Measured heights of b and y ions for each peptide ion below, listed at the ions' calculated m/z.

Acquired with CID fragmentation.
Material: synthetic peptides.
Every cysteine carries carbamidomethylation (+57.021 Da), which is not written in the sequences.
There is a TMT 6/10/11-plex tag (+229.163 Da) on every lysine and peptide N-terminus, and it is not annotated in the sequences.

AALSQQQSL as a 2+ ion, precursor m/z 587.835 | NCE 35
219.134	333 y2
301.207	185 b1
347.193	259 y3
372.244	148 b2
475.251	407 y4
485.328	999 b3
572.361	407 b4
603.310	111 y5
690.342	740 y6
700.419	666 b5
803.426	222 y7
828.478	740 b6
874.463	148 y8
956.536	962 b7

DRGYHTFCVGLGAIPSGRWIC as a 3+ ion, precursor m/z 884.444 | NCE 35
345.197	70 b1
346.171	20 y5^2+
438.213	40 y7^2+
553.783	40 b7^2+
615.327	10 y11^2+
634.313	170 y4
683.332	180 b9^2+
691.334	50 y5
711.843	370 b10^2+
721.383	80 b4
768.385	300 b11^2+
773.387	60 y14^2+
778.366	80 y6
796.896	440 b12^2+
832.414	999 b13^2+
846.921	10 y15^2+
858.442	110 b5
888.956	10 b14^2+
937.483	20 b15^2+
959.490	20 b6
980.999	20 b16^2+
988.503	140 y8
1047.506	50 y18^2+
1059.540	80 y9
1076.017	20 y19^2+
1087.560	40 b18^2+
1106.558	50 b7
1116.562	170 y10
1154.067	90 y20^2+
1180.600	30 b19^2+
1229.646	40 y11
1237.142	70 b20^2+
1286.667	110 y12
1385.736	40 y13
1422.679	10 b10
1545.766	20 y14
1592.784	20 b12

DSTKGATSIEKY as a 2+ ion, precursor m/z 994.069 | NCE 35
345.197	30 b1
533.277	10 b3
539.339	140 y2
603.840	10 b8^2+
668.382	80 y3
724.904	30 b10^2+
727.935	30 y9^2+
778.458	40 y10^2+
781.466	30 y4
821.974	999 y11^2+
868.498	70 y5
890.535	100 b4
903.532	390 b11^2+
947.556	60 b5
969.545	80 y6
1018.593	40 b6
1040.583	30 y7
1097.604	120 y8
1119.641	30 b7
1206.673	30 b8
1319.757	50 b9
1448.800	130 b10
1454.862	20 y9
1555.910	10 y10
1642.942	50 y11